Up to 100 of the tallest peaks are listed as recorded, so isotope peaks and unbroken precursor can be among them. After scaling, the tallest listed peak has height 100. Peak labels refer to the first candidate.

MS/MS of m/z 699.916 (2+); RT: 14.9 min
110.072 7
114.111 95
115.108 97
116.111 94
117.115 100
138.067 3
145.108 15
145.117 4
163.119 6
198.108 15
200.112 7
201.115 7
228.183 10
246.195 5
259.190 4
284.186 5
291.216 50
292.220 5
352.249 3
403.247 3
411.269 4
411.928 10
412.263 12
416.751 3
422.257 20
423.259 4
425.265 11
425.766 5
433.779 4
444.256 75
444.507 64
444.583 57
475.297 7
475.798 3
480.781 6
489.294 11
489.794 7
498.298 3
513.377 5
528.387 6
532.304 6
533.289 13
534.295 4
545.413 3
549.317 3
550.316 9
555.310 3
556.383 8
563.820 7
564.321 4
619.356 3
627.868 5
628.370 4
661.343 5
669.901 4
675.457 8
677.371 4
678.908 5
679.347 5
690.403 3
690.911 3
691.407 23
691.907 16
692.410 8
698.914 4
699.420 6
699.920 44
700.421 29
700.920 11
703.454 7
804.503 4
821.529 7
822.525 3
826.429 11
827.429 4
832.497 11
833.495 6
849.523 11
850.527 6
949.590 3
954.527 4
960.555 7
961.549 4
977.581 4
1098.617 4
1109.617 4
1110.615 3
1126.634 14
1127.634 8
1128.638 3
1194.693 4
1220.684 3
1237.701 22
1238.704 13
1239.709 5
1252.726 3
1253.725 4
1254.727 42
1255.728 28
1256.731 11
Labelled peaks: tag reporter 114.111, tag reporter 115.108, tag reporter 116.111, tag reporter 117.115, cleaved tag 145.108, y1 291.216, y1 iso1 292.220, b4-NH3++ 416.751, y2 422.257, y2 iso1 423.259, b4++ 425.265, b4++ iso1 425.766, b5-NH3++ 480.781, b5++ 489.294, b5++ iso1 489.794, y3-H2O 532.304, y3-NH3 533.289, y3-NH3 iso1 534.295, a2 545.413, int K(+144.10)FE 549.317, y3 550.316, b2-NH3 556.383, y4-H2O 661.343, precursor-H2O++ 690.911, precursor-NH3++ 691.407, precursor-NH3++ iso1 691.907, precursor-NH3++ iso2 692.410, precursor++ 699.920, precursor++ iso1 700.421, precursor++ iso2 700.920, b3-NH3 703.454, a4 821.529, a4 iso1 822.525, y5 826.429, y5 iso1 827.429, b4-NH3 832.497, b4-NH3 iso1 833.495, b4 849.523, b4 iso1 850.527, a5 949.590, b5-NH3 960.555, b5-NH3 iso1 961.549, b5 977.581, y6 1098.617
Proposed peptide: (+144.10)-RK(+144.10)FEQMK(+144.10)
How sure: 99%
PTMs: an iTRAQ 4-plex tag on the N-terminus, an iTRAQ 4-plex tag on K2 and an iTRAQ 4-plex tag on K7 | Molecular formula: C54[13C]9H107N16[15N]3O14S | Monoisotopic mass: 1397.8179 Da | Intensity explained: 58% | From protein: Polyadenylate-binding protein 1 (PABPC1, P11940) | Residues: 278-284 | Species: Homo sapiens | Neutral mass: 1397.817 Da

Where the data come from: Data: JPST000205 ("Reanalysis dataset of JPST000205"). The sample comes from Homo sapiens. The sample: strain: HCT116; material: cells; health: colorectal cancer; itraq mix: metastatic clone (116, 117) vs non-metastatic parent clone (114, 115). Peptides were generated by digestion with trypsin. The instrument was LTQ Orbitrap Velos.